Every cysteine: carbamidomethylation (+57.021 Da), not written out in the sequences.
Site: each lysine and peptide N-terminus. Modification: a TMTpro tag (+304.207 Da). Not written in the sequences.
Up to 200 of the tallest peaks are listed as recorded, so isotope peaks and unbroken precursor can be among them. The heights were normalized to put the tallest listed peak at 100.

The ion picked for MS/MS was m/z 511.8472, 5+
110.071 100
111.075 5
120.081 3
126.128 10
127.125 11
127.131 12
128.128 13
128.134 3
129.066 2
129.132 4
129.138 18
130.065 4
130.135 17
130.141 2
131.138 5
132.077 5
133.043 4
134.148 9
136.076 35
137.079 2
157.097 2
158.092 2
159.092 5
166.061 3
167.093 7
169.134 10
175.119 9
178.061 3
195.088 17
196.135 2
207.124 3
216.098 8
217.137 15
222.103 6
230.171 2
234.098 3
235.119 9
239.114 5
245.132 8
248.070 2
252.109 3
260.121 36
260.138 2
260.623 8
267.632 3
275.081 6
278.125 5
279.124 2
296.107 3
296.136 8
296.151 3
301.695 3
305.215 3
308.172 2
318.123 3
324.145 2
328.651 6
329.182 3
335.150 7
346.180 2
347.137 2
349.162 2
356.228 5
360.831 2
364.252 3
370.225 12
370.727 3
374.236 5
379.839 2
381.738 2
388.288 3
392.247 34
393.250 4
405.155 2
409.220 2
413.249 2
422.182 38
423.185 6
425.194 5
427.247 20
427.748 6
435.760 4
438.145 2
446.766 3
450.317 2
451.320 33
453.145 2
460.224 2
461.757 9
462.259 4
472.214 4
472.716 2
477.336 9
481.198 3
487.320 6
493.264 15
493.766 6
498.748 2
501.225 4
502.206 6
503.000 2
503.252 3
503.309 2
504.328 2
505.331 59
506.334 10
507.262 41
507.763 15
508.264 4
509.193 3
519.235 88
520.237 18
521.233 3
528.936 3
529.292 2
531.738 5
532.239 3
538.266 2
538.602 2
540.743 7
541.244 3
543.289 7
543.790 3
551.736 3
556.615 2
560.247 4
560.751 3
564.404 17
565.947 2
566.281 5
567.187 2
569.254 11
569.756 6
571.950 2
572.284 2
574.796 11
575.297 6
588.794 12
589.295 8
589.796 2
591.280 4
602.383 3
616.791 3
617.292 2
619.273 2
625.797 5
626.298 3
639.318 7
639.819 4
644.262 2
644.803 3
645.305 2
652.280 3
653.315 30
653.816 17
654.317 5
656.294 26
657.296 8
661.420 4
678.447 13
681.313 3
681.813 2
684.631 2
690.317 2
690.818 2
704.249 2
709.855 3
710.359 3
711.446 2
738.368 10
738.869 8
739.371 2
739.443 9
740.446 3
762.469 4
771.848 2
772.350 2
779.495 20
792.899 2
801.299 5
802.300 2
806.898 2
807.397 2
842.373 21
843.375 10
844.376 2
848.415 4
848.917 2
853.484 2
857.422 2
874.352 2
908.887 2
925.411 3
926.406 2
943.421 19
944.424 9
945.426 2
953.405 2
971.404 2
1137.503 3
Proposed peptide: SIPHNCYEIGHTWHPSCR
Reliability: 99%
Modified residues: only the fixed ones
Chemical formula: C105[13C]7H164N32[15N]2O31S2
Calculated mass: 2554.1919 Da
Mass error: +3.0 ppm
Intensity explained: 77%
Cleavages seen: 17 of 17
Protein: Transmembrane protein 135 (Tmem135, Q9CYV5)
Position in protein: 7-24
Organism: Mus musculus
Precursor neutral mass: 2554.200 Da
Stretches of unproven order: none
Labelled peaks:
| m/z | ion |
|---|---|
| 175.12 | y1 |
| 335.15 | y2 |
| 422.18 | y3 |
| 519.24 | y4 |
| 260.12 | y4^2+ |
| 656.29 | y5 |
| 328.65 | y5^2+ |
| 842.37 | y6 |
| 943.42 | y7 |
| 472.21 | y7^2+ |
| 540.74 | y8^2+ |
| 360.83 | y8^3+ |
| 1137.50 | y9 |
| 569.25 | y9^2+ |
| 379.84 | y9^3+ |
| 625.80 | y10^2+ |
| 690.32 | y11^2+ |
| 771.85 | y12^2+ |
| 908.89 | y14^2+ |
| 392.25 | b1 |
| 505.33 | b2 |
| 602.38 | b3 |
| 739.44 | b4 |
| 370.23 | b4^2+ |
| 853.48 | b5 |
| 427.25 | b5^2+ |
| 507.26 | b6^2+ |
| 588.79 | b7^2+ |
| 653.32 | b8^2+ |
| 709.86 | b9^2+ |
| 738.37 | b10^2+ |
| 806.90 | b11^2+ |
| 538.27 | b11^3+ |
| 857.42 | b12^2+ |
| 571.95 | b12^3+ |
| 158.09 | y1-NH3 |
| 318.12 | y2-NH3 |
| 405.16 | y3-NH3 |
| 501.23 | y4-H2O |
| 502.21 | y4-NH3 |
| 925.41 | y7-H2O |
| 531.74 | y8-H2O^2+ |
| 560.25 | y9-H2O^2+ |
| 616.79 | y10-H2O^2+ |
| 681.31 | y11-H2O^2+ |
| 487.32 | b2-H2O |
| 498.75 | b6-NH3^2+ |
| 644.80 | b8-NH3^2+ |
| 848.42 | b12-H2O^2+ |
| 364.25 | a1 |
| 477.34 | a2 |
| 711.45 | a4 |
| 167.09 | int(GH-CO) |
| 195.09 | int(GH) |
| 207.12 | int(PH-CO) |
| 235.12 | int(PH) |
| 239.11 | int(HT) |
| 248.07 | int(SC) |
| 252.11 | int(HN) |
| 275.08 | int(NC) |
| 278.13 | int(GHT-H2O) |
| 296.14 | int(GHT) |
| 296.15 | int(WH-CO) |
| 308.17 | int(IGH) |
| 324.15 | int(WH) |
| 349.16 | int(PHN) |
| 409.22 | int(IGHT) |
| 425.19 | int(HTW) |
| 438.15 | int(NCY) |
| 453.15 | int(CYE) |
| 509.19 | int(PHNC) |
| 567.19 | int(NCYE) |
| 801.30 | int(PHNCYE) |
| 110.07 | imm(H) |
| 133.04 | imm(C(cam)) |
| 136.08 | imm(Y) |
| 159.09 | imm(W) |
| 305.22 | whole tag |
| 126.13 | tag reporter |
| 127.13 | tag reporter |
| 127.13 | tag reporter |
| 128.13 | tag reporter |
| 128.13 | tag reporter |
| 129.13 | tag reporter |
| 129.14 | tag reporter |
| 130.14 | tag reporter |
| 130.14 | tag reporter |
| 131.14 | tag reporter |
| 134.15 | tag reporter |
| 111.08 | imm(H) M+1 |
| 137.08 | imm(Y) M+1 |
| 260.62 | y4^2+ M+1 |
| 370.73 | b4^2+ M+1 |
| 393.25 | b1 M+1 |
| 423.19 | y3 M+1 |
| 427.75 | b5^2+ M+1 |
| 472.72 | y7^2+ M+1 |
| 506.33 | b2 M+1 |
| 507.76 | b6^2+ M+1 |
| 508.26 | b6^2+ M+2 |
| 520.24 | y4 M+1 |
| 532.24 | y8-H2O^2+ M+1 |
| 538.60 | b11^3+ M+1 |
| 541.24 | y8^2+ M+1 |
| 560.75 | y9-H2O^2+ M+1 |
| 569.76 | y9^2+ M+1 |
| 572.28 | b12^3+ M+1 |
| 589.30 | b7^2+ M+1 |
| 589.80 | b7^2+ M+2 |
| 617.29 | y10-H2O^2+ M+1 |
| 626.30 | y10^2+ M+1 |
| 645.31 | b8-NH3^2+ M+1 |
| 653.82 | b8^2+ M+1 |
| 654.32 | b8^2+ M+2 |
| 657.30 | y5 M+1 |
| 681.81 | y11-H2O^2+ M+1 |
| 690.82 | y11^2+ M+1 |
| 710.36 | b9^2+ M+1 |
| 738.87 | b10^2+ M+1 |
| 739.37 | b10^2+ M+2 |
| 740.45 | b4 M+1 |
| 772.35 | y12^2+ M+1 |
| 802.30 | int(PHNCYE) M+1 |
| 807.40 | b11^2+ M+1 |
| 843.38 | y6 M+1 |
| 844.38 | y6 M+2 |
| 848.92 | b12-H2O^2+ M+1 |
| 926.41 | y7-H2O M+1 |
| 944.42 | y7 M+1 |
| 945.43 | y7 M+2 |

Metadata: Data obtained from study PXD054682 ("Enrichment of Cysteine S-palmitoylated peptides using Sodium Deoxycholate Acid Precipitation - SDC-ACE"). The study's record names Acyrthosiphon pisum and Mus musculus. Conditions of this sample: material: tissue membrane protein fraction (pooled TMT mix of six tissues); tmt channels: kidney, heart, brain, liver, brown adipose tissue, white adipose tissue (2 replicates each), tissue mixture; extract: SDC-ACE enriched de-palmitoylated peptides; method: TMTpro labelling, high pH RP fractionation, Orbitrap Exploris 480, HCD; fraction: high pH fraction 05. Protease: trypsin. Acquired with HCD fragmentation.